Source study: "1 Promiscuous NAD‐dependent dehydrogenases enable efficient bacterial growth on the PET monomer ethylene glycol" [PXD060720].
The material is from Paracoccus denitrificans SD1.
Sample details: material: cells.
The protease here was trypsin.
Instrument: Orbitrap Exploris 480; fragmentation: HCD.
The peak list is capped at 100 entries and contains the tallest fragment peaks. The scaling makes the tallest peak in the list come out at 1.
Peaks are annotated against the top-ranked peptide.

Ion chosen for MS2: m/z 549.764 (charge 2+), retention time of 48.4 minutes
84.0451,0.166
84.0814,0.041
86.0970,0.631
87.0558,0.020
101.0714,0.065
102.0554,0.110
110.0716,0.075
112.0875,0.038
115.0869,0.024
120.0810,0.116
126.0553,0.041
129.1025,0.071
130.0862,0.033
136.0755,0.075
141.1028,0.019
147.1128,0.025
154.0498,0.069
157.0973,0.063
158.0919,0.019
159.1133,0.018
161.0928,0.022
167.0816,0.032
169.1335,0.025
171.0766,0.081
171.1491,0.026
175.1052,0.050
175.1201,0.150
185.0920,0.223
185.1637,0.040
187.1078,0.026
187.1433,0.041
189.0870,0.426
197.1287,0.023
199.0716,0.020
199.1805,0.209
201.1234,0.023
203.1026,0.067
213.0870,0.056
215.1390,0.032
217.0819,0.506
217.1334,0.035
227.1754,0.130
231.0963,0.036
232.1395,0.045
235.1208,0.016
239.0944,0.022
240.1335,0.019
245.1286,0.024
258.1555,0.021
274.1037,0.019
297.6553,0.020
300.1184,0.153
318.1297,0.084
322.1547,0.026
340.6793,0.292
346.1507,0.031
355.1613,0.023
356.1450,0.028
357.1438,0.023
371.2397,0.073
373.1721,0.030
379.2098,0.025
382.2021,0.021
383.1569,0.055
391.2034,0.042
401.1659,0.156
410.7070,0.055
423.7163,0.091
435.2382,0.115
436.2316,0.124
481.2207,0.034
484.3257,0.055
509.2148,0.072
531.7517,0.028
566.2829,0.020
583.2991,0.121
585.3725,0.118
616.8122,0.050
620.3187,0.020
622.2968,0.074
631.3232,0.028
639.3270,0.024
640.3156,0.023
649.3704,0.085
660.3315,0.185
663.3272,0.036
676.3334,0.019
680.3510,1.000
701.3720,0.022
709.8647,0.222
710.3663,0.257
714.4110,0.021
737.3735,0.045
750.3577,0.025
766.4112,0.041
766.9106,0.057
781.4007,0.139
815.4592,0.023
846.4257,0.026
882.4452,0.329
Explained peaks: 175.1201 is y1, 232.1395 is y2, 379.2098 is y3, 436.2316 is y4, 583.2991 is y5, 680.3510 is y6, 340.6793 is y6(2+), 781.4007 is y7, 391.2034 is y7(2+), 882.4452 is y8, 217.0819 is b2, 318.1297 is b3, 158.0919 is y1-17, 663.3272 is y6-17, 382.2021 is y7-18(2+), 199.0716 is b2-18, 300.1184 is b3-18, 401.1659 is b4-18, 189.0870 is a2, 185.0920 is internal-TT-18, 203.1026 is internal-TT, 213.0870 is internal-ET-18, 217.1334 is internal-PF-28, 231.0963 is internal-ET, 245.1286 is internal-PF, 84.0451 is immonium E-18, 102.0554 is immonium E, 112.0875 is immonium R-17, 120.0810 is immonium F
Putative IDs:
- SETTPFGFGR, probability 85%
PTMs: none; Chemical formula: C49H71N13O16; Calculated mass: 1097.5142 Da; Intensity explained: 52%